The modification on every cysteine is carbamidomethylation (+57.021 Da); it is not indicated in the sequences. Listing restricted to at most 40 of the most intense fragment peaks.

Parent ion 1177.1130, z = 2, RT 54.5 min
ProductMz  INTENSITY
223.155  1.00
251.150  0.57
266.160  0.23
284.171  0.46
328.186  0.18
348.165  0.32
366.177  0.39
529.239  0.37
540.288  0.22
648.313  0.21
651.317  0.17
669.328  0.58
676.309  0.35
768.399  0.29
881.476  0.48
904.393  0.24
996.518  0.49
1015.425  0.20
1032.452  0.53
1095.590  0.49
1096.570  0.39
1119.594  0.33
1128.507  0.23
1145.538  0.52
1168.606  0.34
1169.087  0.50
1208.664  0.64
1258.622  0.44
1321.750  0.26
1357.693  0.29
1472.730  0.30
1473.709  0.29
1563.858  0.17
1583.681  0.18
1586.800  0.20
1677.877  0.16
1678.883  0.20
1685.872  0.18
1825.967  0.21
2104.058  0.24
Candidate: HIDYFNNQIIVDLVEQQHK 90%
Formula: C106H161N29O32
Error: +10.7 ppm
Bond coverage: 15 of 18
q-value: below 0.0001
From protein: Unconventional myosin-Id (MYO1D, O94832)
Residues: 432-450
Species: Homo sapiens
Residues whose order the peaks leave open: H1-I2, H18-K19
Ions assigned: 223.155 is a2; 251.150 is b2; 266.160 is y2-H2O; 284.171 is y2; 328.186 is internal IVD; 348.165 is b3-H2O; 366.177 is b3; 529.239 is b4; 540.288 is y4; 648.313 is a5; 651.317 is y5-H2O; 669.328 is y5; 676.309 is b5; 768.399 is y6; 881.476 is y7; 904.393 is b7; 996.518 is y8; 1015.425 is b8-NH3; 1032.452 is b8; 1095.590 is y9; 1128.507 is b9-NH3; 1145.538 is b9; 1208.664 is y10; 1258.622 is b10; 1321.750 is y11; 1357.693 is b11; 1472.730 is b12; 1563.858 is y13; 1677.877 is y14; 1678.883 is y14 M+1

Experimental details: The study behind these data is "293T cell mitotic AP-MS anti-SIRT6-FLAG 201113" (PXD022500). The sample under study is from Homo sapiens. Digestion enzyme: trypsin. Acquisition: HCD on Q Exactive HF.